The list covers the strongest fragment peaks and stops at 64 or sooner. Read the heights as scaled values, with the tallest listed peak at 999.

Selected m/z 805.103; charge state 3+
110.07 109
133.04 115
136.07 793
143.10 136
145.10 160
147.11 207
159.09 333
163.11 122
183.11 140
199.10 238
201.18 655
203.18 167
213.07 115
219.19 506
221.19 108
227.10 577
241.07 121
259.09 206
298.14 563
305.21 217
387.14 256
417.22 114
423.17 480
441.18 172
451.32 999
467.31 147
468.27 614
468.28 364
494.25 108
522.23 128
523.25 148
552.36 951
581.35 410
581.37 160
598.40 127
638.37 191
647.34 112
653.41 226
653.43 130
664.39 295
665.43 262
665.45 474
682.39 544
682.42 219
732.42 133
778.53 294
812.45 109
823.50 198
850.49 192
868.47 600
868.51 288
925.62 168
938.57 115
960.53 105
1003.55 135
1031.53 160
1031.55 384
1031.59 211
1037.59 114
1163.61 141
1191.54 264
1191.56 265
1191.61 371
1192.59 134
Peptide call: [iTRAQ8plex]-YITWYC[Carbamidomethyl]PEAFLLTK[iTRAQ8plex] 99%
PTMs: an iTRAQ 8-plex tag on the N-terminus, carbamidomethylation on C6 and an iTRAQ 8-plex tag on K14
Intensity explained: 44%
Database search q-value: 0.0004
Residues the ladder does not order: P7-A9
Fragment annotation:
451.32: y1
552.36: y2
136.07: imm. Y
868.47: b4
298.14: internal PEA
665.45: y3
581.35: b2
1031.55: b5
468.28: b1
159.09: imm. W
664.39: b3-H2O
778.53: y4
1191.56: b6
387.14: internal C[Carbamidomethyl]PE
682.42: b3
850.49: b4-H2O
925.62: y5
133.04: imm. C(cam)

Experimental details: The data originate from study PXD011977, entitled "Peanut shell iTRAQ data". Derived from Arachis hypogaea. Experimental condition: run type: fraction series; material: shell; extract: high-pH reversed-phase peptide fraction; itraq channels: mixed treatment conditions. The digest was prepared with trypsin. The peptides were measured on TripleTOF 5600.